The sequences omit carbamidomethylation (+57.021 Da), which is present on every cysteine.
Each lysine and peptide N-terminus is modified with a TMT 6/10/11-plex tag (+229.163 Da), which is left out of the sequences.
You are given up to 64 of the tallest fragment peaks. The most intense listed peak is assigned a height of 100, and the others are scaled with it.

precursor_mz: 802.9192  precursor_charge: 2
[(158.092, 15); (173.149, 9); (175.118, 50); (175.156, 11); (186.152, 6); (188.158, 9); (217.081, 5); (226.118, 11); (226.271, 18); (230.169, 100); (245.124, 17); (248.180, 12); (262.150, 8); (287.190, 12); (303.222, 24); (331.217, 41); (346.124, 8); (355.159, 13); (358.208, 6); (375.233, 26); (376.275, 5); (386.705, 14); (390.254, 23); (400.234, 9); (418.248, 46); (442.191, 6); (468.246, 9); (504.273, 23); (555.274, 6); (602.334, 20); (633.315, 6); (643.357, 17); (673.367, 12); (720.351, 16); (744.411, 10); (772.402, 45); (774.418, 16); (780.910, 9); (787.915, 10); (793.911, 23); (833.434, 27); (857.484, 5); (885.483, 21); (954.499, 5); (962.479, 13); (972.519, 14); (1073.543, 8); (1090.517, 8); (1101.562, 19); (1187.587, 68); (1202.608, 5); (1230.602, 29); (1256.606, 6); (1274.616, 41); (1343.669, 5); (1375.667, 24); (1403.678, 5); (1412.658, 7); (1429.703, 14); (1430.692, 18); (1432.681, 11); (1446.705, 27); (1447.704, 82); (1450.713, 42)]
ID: TSPQELSEELSR
Estimated confidence: very strong, 99%
Modified residues: only the fixed ones
Molecular formula: C64[13C]4H114N17[15N]O26
Theoretical neutral mass: 1603.8256 Da
Precursor mass error: -1.1 ppm
Explained intensity: 66%
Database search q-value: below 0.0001
Precursor neutral mass: 1603.824 Da
Order not fixed by the main ion series: P3-Q4
Assigned peaks:
y1-NH3: 158.092
y1: 175.118
int. SE: 217.081
int. PQ: 226.118
whole tag: 230.169
y2-NH3: 245.124
y2: 262.150
a1: 303.222
b1: 331.217
int. SEE: 346.124
int. PQE: 355.159
y3-NH3: 358.208
y3: 375.233
a2: 390.254
b2-H2O: 400.234
b2: 418.248
int. SPQE: 442.191
int. PQEL: 468.246
y4: 504.273
int. PQELS: 555.274
y5: 633.315
b4: 643.357
y6: 720.351
a5: 744.411
b5: 772.402
parent-H2O 2+: 793.911
y7: 833.434
a6: 857.484
b6: 885.483
b7-H2O: 954.499
y8: 962.479
b7: 972.519
b8: 1101.562
y10: 1187.587
a9: 1202.608
b9: 1230.602
y11-H2O: 1256.606
y11: 1274.616

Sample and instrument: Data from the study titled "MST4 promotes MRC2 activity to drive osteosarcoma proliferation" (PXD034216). Sample species: Homo sapiens. Conditions of this sample: strain: SaOS-2; material: osteosarcoma cells; tmt mix: MST4 overexpression and empty vector control, three replicates each. enzyme=trypsin. Mass spectrometer: Orbitrap Fusion. Fragmentation method: HCD.